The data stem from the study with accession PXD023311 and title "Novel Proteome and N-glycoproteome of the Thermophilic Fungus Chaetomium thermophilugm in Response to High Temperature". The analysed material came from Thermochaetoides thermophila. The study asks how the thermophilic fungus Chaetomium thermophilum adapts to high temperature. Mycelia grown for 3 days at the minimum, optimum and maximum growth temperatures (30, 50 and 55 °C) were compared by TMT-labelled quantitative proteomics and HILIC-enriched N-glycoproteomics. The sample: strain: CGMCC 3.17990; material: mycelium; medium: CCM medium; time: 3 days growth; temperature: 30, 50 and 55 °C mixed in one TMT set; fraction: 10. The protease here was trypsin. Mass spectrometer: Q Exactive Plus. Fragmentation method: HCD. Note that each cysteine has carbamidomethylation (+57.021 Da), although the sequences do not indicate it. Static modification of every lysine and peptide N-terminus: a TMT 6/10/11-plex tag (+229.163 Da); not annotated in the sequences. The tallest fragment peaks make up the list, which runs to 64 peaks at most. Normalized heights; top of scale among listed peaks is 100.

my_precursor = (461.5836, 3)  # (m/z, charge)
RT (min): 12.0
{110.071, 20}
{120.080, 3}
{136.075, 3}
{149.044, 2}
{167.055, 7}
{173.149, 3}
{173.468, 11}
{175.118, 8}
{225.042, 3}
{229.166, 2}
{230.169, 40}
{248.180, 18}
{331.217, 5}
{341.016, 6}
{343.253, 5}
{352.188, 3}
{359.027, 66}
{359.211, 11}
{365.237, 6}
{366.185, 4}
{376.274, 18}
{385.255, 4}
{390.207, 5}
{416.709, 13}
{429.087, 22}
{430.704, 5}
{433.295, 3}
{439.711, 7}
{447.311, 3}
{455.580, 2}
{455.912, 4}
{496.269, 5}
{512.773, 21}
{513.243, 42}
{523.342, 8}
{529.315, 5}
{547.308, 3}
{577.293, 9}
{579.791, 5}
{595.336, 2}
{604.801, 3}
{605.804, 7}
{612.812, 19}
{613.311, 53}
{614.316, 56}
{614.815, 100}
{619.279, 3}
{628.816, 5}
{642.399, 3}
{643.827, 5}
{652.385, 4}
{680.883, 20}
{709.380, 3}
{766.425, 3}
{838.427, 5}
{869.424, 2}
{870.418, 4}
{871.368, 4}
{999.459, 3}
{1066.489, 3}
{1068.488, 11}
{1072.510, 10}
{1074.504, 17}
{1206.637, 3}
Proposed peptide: EHVNEFK with a sodium ion in place of a proton (+21.982 Da) (unlocalised) (40%)
Labelled peaks:
- y1, 376.274
- y2, 523.342
- y6^2+, 512.773
- b1, 359.211
- b2, 496.269
- b3, 595.336
- b4, 709.380
- b5^2+, 430.704
- a1, 331.217
- p-18^3+, 455.580
- p-17^3+, 455.912
- imm(H), 110.071
- imm(F), 120.080
- whole tag, 230.169